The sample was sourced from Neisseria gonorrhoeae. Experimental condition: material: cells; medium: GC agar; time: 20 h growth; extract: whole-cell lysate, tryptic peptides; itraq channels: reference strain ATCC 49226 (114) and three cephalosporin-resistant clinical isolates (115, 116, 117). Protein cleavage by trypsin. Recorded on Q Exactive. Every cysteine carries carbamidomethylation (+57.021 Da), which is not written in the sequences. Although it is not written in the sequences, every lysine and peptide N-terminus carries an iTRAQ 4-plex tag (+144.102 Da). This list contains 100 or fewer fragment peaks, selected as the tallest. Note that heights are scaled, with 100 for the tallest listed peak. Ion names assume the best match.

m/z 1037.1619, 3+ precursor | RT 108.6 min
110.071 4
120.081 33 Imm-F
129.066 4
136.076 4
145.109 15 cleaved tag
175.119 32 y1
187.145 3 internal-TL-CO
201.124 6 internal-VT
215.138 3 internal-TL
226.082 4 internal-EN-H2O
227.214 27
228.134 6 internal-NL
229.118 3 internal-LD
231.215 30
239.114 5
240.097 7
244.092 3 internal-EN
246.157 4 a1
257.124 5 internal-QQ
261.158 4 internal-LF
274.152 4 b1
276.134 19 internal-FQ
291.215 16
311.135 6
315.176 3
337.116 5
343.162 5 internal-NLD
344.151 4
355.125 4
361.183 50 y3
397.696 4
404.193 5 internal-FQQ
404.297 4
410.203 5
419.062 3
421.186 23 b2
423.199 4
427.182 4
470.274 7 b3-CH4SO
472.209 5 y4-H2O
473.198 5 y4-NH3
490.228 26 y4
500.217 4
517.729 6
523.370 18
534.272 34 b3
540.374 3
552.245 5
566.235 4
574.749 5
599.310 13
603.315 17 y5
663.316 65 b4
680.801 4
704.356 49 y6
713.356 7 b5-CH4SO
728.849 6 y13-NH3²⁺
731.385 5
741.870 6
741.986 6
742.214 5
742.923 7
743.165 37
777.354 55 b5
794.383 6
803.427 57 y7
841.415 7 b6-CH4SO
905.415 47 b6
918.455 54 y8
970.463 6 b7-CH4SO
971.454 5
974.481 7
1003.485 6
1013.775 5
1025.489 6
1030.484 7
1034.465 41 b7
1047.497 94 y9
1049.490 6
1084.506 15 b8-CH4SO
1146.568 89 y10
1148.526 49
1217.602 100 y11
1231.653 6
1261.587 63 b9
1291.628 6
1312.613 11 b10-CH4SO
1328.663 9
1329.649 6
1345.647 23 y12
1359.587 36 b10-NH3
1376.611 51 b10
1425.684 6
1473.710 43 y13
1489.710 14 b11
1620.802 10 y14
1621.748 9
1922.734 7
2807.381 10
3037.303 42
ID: EM[+15.9949]LENQENLDLFQQAVEDVTLEGER (0.99)
Bonds covered: 22 of 24
Observed mass: 3108.464 Da
Residues whose order the peaks leave open: N8-L9, G23-E24